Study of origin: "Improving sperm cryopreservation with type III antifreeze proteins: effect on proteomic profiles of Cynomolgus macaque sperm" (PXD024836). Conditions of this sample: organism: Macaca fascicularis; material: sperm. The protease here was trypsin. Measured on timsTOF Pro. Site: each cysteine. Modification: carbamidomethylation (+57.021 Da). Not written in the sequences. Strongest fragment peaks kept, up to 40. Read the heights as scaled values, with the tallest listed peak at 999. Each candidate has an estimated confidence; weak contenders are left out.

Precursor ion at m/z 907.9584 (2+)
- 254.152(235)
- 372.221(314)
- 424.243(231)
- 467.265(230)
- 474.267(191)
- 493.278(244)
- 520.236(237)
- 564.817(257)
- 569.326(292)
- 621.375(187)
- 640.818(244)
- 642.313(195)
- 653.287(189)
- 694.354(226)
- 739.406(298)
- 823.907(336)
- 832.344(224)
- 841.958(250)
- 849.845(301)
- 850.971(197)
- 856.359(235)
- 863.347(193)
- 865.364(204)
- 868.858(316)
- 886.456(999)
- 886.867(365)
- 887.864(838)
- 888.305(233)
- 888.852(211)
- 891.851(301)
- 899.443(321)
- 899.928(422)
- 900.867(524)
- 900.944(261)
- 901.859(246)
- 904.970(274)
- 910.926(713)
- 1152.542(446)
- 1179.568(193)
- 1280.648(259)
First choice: unassigned
Observed mass: 1813.902 Da